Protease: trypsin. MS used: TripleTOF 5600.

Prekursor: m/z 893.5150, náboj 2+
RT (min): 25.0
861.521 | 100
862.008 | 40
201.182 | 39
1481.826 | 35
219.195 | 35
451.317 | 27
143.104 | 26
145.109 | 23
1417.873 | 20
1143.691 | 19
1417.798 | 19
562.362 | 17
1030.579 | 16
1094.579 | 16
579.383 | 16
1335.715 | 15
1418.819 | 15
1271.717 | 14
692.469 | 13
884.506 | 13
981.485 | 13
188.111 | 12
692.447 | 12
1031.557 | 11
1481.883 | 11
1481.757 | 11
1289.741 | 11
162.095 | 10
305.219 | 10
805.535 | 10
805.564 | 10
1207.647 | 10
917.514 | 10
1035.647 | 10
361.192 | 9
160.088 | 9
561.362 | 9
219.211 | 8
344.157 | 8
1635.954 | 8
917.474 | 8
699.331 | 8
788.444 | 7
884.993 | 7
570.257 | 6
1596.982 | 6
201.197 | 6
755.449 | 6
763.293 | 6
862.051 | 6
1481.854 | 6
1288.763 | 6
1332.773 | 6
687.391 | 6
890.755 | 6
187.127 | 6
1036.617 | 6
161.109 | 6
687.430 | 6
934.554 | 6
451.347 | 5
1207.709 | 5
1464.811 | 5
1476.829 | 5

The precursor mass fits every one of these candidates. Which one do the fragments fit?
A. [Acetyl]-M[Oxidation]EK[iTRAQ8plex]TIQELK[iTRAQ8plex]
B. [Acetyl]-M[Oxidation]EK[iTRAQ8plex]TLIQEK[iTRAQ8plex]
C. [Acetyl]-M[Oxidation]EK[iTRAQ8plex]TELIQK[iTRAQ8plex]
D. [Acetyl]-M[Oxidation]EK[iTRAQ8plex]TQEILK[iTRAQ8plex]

C, namely [Acetyl]-M[Oxidation]EK[iTRAQ8plex]TELIQK[iTRAQ8plex]. Matches among the b and y ions: 4 for A, 4 for B, 10 for C and 4 for D.

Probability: 0.99
Fragment ions: 451.32 is y1+; 579.38 is y2+; 692.47 is y3+; 788.44 is b4-CH4SO+; 805.54 is y4+; 861.52 is precursor-CH4SO++; 884.51 is precursor-H2O++; 884.99 is precursor-NH3++; 981.49 is b5+; 1030.58 is b6-CH4SO+; 1035.65 is y6+; 1094.58 is b6+; 1207.65 is b7+; 1271.72 is b8-CH4SO+; 1335.72 is b8+; 1596.98 is y8+